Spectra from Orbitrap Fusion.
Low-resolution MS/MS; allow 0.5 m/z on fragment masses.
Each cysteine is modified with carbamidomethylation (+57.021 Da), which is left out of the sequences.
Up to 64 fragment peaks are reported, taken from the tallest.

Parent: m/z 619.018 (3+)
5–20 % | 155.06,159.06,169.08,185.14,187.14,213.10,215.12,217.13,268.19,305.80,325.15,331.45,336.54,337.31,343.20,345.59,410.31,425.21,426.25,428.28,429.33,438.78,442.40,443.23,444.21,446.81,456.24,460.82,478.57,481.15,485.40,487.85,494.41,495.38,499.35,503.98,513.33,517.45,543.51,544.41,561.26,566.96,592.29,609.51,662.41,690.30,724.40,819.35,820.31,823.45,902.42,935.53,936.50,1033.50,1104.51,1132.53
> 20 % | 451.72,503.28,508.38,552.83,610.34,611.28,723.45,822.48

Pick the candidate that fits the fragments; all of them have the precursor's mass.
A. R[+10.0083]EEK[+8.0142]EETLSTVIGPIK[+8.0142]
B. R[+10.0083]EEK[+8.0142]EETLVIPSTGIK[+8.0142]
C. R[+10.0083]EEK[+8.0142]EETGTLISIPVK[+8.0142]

B, which is R[+10.0083]EEK[+8.0142]EETLVIPSTGIK[+8.0142]. Compare the matched b and y ions: 15 for A, 22 for B and 10 for C.

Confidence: 0.99
Annotation:
155.06,y1
325.15,y3
426.25,y4
513.33,y5
610.34,y6
305.80,y6^2
723.45,y7
822.48,y8
935.53,y9
425.21,b3
213.10,b3^2
561.26,b4
690.30,b5
819.35,b6
410.31,b6^2
460.82,b7^2
1033.50,b8
517.45,b8^2
1132.53,b9
566.96,b9^2
592.29,y6-H2O
902.42,b7-H2O
508.38,b8-H2O^2
611.28,y6 isotope
724.40,y7 isotope
820.31,b6 isotope
823.45,y8 isotope
936.50,y9 isotope